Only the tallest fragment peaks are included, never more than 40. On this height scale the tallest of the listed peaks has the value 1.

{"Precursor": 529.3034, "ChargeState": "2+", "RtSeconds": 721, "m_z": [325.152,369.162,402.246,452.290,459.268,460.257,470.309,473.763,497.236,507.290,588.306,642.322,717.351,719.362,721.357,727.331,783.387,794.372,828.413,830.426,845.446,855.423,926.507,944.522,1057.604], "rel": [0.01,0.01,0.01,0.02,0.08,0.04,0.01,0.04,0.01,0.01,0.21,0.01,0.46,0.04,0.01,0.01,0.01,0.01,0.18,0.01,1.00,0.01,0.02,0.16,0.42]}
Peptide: LVKEEGNLR
Confidence: 99%
Formula: C45H80N14O15; Mass error: -0.5 ppm; Intensity explained: 91%; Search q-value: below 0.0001; Organism: Flavobacterium johnsoniae; Neutral mass: 1056.592 Da
Annotated peaks: y3 (402.246) | b4-H2O (452.290) | y4 (459.268) | y5 (588.306) | y6 (717.351) | y7-NH3 (828.413) | y7 (845.446) | y8-H2O (926.507) | y8 (944.522) | precursor (1057.604)

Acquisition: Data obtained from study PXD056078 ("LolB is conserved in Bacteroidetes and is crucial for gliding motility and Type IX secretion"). The material is from Flavobacterium johnsoniae. Protein digestion was performed with trypsin. Acquisition instrument: timsTOF Pro.